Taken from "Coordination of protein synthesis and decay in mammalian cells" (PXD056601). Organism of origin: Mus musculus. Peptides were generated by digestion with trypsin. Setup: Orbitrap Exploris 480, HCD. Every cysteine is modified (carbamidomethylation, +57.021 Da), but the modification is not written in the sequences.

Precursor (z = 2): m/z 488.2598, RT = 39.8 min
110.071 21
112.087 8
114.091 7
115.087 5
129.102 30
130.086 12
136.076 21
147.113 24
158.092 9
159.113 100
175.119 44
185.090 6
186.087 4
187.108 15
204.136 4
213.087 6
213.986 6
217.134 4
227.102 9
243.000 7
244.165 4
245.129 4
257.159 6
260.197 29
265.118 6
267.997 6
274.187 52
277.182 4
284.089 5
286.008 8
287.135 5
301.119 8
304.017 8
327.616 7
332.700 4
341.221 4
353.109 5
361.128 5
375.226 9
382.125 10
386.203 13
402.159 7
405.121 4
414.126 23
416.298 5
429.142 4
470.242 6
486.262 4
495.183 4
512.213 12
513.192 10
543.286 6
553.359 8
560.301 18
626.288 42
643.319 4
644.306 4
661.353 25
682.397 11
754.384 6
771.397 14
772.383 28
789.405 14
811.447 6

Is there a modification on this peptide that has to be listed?
The answer is no.

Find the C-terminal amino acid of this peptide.
It is lysine (K).

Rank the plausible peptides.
{"SVQTGQDLK": 0.99}

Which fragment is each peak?
  147.11 y1
  260.20 y2
  375.23 y3
  560.30 y5
  661.35 y6
  789.41 y7
  187.11 b2
  129.10 y1-H2O
  130.09 y1-NH3
  486.26 y4-NH3
  771.40 y7-H2O
  772.38 y7-NH3
  386.20 y7-H2O 2+
  159.11 a2
  287.14 internal QTG
  402.16 internal TGQD

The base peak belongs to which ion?
At m/z 159.113: a2, corresponding to the first 2 residues (SV), charge 1+, minus CO.

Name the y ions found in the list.
y1, y2, y3, y5, y6 and y7.